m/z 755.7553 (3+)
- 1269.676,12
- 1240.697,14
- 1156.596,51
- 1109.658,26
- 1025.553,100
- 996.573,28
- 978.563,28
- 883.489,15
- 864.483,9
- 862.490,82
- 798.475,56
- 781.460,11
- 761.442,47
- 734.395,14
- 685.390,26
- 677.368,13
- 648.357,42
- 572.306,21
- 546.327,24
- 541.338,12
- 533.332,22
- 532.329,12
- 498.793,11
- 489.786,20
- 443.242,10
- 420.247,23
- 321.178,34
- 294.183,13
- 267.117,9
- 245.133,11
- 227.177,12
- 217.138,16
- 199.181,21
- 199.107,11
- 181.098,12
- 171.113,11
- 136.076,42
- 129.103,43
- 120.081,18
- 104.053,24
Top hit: ILKESNLPTLMYTLDIVSSK (prob. 0.99)
Modified residues: none | Calculated mass: 2264.2338 Da | Matched intensity: 86% | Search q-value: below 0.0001 | Source protein: Conserved hypothetical archaeal protein (MMP1223, Q6LXX3) | Protein positions: 367-386 | Organism: Methanococcus maripaludis | Measured neutral mass: 2264.244 Da | Residues whose order the peaks leave open: K3-N6, P8-T9, S18-K20
Marked peaks: immonium M at 104.05, y1-H2O at 129.10, immonium Y at 136.08, PT-CO internal at 171.11, PT-H2O internal at 181.10, PT internal at 199.11, a2 at 199.18, LM-CO internal at 217.14, b2 at 227.18, LM internal at 245.13, y3 at 321.18, y4 at 420.25, b9-H2O++ at 489.79, b9++ at 498.79, y5 at 533.33, b10-H2O++ at 546.33, y6 at 648.36, b6 at 685.39, y13++ at 734.40, y7 at 761.44, b7 at 798.48, y8 at 862.49, b9-H2O at 978.56, b9 at 996.57, y9 at 1025.55, b10 at 1109.66, y10 at 1156.60, b11 at 1240.70, y11 at 1269.68

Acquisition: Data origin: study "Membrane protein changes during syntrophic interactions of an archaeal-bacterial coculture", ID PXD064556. Species in the dataset: Nitratidesulfovibrio vulgaris str. Hildenborough and Methanococcus maripaludis S2. Proteins were proteolysed with trypsin. Which instrument and fragmentation? Orbitrap Exploris 480 and HCD.